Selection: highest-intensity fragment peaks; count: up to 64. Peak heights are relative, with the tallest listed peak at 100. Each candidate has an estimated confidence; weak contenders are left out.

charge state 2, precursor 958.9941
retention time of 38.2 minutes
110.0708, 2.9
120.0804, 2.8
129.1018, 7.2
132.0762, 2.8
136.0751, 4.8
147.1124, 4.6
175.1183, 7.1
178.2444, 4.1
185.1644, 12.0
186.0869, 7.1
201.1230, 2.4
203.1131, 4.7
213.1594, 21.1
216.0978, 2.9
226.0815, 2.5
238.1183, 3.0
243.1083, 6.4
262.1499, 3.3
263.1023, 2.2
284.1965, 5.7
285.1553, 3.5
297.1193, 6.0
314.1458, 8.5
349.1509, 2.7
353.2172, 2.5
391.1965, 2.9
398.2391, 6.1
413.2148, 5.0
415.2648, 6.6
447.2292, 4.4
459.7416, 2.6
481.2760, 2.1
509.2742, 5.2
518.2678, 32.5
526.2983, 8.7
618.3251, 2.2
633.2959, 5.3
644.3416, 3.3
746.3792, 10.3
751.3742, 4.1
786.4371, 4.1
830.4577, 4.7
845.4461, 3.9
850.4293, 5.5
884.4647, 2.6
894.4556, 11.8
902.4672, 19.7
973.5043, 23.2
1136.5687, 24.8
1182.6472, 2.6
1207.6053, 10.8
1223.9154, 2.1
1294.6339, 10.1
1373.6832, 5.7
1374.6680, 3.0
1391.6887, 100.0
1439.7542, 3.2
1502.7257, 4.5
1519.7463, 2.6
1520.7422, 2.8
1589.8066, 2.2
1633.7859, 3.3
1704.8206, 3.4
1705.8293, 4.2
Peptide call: IVANQPSAYAGVLDANASR
P(correct): 99%
Mods: none; Monoisotopic mass: 1915.9752 Da; Precursor mass error: -0.8 ppm; Share of listed intensity explained: 79%; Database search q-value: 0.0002; Termini: one end was not made by the enzyme; Order taken from the database: I1-V2, N16-A17
Marked peaks:
110.0708, 2.9 ?
120.0804, 2.8 ?
129.1018, 7.2 ?
132.0762, 2.8 ?
136.0751, 4.8 Imm-Y
147.1124, 4.6 ?
175.1183, 7.1 y1
178.2444, 4.1 ?
185.1644, 12.0 a2
186.0869, 7.1 int AN
201.1230, 2.4 ?
203.1131, 4.7 ?
213.1594, 21.1 b2
216.0978, 2.9 ?
226.0815, 2.5 ?
238.1183, 3.0 ?
243.1083, 6.4 int NQ
262.1499, 3.3 y2
263.1023, 2.2 ?
284.1965, 5.7 b3
285.1553, 3.5 int VAN
297.1193, 6.0 ?
314.1458, 8.5 int ANQ
349.1509, 2.7 ?
353.2172, 2.5 ?
391.1965, 2.9 int YAGV
398.2391, 6.1 b4
413.2148, 5.0 int VANQ
415.2648, 6.6 ?
447.2292, 4.4 y4
459.7416, 2.6 ?
481.2760, 2.1 ?
509.2742, 5.2 b5-NH3
518.2678, 32.5 y5
526.2983, 8.7 b5
618.3251, 2.2 ?
633.2959, 5.3 y6
644.3416, 3.3 ?
746.3792, 10.3 y7
751.3742, 4.1 y15-H2O^2
786.4371, 4.1 ?
830.4577, 4.7 ?
845.4461, 3.9 y8
850.4293, 5.5 ?
884.4647, 2.6 y9-H2O
894.4556, 11.8 ?
902.4672, 19.7 y9
973.5043, 23.2 y10
1136.5687, 24.8 y11
1182.6472, 2.6 ?
1207.6053, 10.8 y12
1223.9154, 2.1 ?
1294.6339, 10.1 y13
1373.6832, 5.7 y14-H2O
1374.6680, 3.0 y14-NH3
1391.6887, 100.0 y14
1439.7542, 3.2 ?
1502.7257, 4.5 y15-NH3
1519.7463, 2.6 y15
1520.7422, 2.8 y15 iso1
1589.8066, 2.2 ?
1633.7859, 3.3 y16
1704.8206, 3.4 y17
1705.8293, 4.2 y17 iso1

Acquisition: Source species: Prevotella intermedia ATCC 25611 = DSM 20706. Experimental condition: strain: ATCC 25611; medium: brain-heart infusion and tryptic soy broth with hemin, vitamin K and cysteine; time: 24 h growth. The peptides result from digestion with trypsin. Run on Orbitrap Fusion Lumos.